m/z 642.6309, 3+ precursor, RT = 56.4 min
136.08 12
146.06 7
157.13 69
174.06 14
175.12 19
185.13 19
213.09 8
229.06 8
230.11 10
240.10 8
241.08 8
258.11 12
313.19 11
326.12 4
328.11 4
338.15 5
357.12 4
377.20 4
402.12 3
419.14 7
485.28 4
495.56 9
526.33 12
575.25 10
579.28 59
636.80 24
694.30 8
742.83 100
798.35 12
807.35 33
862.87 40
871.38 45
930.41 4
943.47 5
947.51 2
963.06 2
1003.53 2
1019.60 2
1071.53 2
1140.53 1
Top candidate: AIQEPDDARDYFQMAR
P(correct): 99%
Other contenders: none close
Mods: none | Precursor error: -1.5 ppm | Intensity explained: 80% | Backbone bonds with an ion: 9 of 15 | Species: Mus musculus | Precursor neutral mass: 1924.871 Da | Residues whose order the peaks leave open: A1-I2, A8-R9, D10-Q13, M14-A15
Annotation:
136.08 12 Y immonium
146.06 7 n/a
157.13 69 a2
174.06 14 n/a
175.12 19 y1
185.13 19 b2
213.09 8 int PD
229.06 8 n/a
230.11 10 int QE-CO
240.10 8 int QE-H2O
241.08 8 n/a
258.11 12 int QE
313.19 11 b3
326.12 4 n/a
328.11 4 int PDD
338.15 5 n/a
357.12 4 n/a
377.20 4 y3
402.12 3 n/a
419.14 7 n/a
485.28 4 n/a
495.56 9 n/a
526.33 12 n/a
575.25 10 n/a
579.28 59 y9++
636.80 24 y10++
694.30 8 y11++
742.83 100 y12++
798.35 12 n/a
807.35 33 y13++
862.87 40 y14-NH3++
871.38 45 y14++
930.41 4 y7
943.47 5 n/a
947.51 2 n/a
963.06 2 n/a
1003.53 2 n/a
1019.60 2 n/a
1071.53 2 n/a
1140.53 1 y9-NH3

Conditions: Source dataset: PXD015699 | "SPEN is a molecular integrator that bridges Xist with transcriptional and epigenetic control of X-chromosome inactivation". Taxonomy: Mus musculus. Sample conditions: material: nuclear extract; extract: GFP-trap immunoprecipitate. Proteolytic enzyme: trypsin. Acquisition: HCD on Q Exactive HF-X.